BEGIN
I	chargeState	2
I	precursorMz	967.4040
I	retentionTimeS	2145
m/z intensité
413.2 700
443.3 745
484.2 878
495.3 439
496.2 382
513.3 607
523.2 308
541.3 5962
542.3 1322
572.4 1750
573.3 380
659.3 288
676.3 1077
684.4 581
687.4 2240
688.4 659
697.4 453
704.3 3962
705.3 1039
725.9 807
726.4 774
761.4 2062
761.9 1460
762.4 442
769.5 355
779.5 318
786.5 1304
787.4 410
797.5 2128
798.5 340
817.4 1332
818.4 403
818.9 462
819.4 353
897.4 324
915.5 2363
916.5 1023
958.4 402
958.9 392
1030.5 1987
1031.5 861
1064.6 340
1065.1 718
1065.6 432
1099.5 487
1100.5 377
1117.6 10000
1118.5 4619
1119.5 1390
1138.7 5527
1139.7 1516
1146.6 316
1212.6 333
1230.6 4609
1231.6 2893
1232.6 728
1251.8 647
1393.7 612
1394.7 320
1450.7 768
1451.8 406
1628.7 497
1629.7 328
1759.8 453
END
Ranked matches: {"(-17.03)-QWDAGYISDEVDEHMR": "very strong"}
Mods: cyclisation to pyroglutamate on the N-terminus; Chemical formula: C83H116N22O30S; Error: -0.7 ppm; Intensity explained: 76%; Bond coverage: 14 of 15; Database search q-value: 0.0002; Source protein: Fructose-6-phosphate phosphoketolase (Blon_1722, B7GSW8); Residues: 453-468; Protein's organism: Bifidobacterium longum; Neutral mass: 1932.793 Da
Assigned peaks:
* 413.2 = b3
* 443.3 = y3
* 484.2 = b4
* 513.3 = a5
* 523.2 = b5-H2O
* 541.3 = b5
* 542.3 = b5+i
* 572.4 = y4
* 573.3 = y4+i
* 676.3 = a6
* 687.4 = y5
* 688.4 = y5+i
* 697.4 = y11²⁺
* 704.3 = b6
* 705.3 = b6+i
* 725.9 = y12²⁺
* 761.4 = y13²⁺
* 769.5 = y6-NH3
* 786.5 = y6
* 787.4 = y6+i
* 817.4 = b7
* 818.4 = b7+i
* 818.9 = y14²⁺
* 897.4 = y7-H2O
* 915.5 = y7
* 916.5 = y7+i
* 958.4 = parent-H2O²⁺
* 1030.5 = y8
* 1031.5 = y8+i
* 1099.5 = y9-H2O
* 1117.6 = y9
* 1118.5 = y9+i
* 1212.6 = y10-H2O
* 1230.6 = y10
* 1231.6 = y10+i
* 1393.7 = y11
* 1394.7 = y11+i
* 1450.7 = y12
* 1451.8 = y12+i
* 1628.7 = b14
* 1629.7 = b14+i
* 1759.8 = b15

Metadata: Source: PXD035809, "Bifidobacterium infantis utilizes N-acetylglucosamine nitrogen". Species in the dataset: Bifidobacterium longum subsp. infantis and Bifidobacterium longum subsp. infantis ATCC 15697 = JCM 1222 = DSM 20088. Experimental condition: strain: ATCC 15697 (UMA 272); material: cells; medium: modified MRS with L-cysteine 0.03% only; time: mid-exponential phase. The enzyme used for digestion was trypsin. The mass spectrometer used for acquisition was Orbitrap Fusion. Fragment tolerance: 0.5 m/z.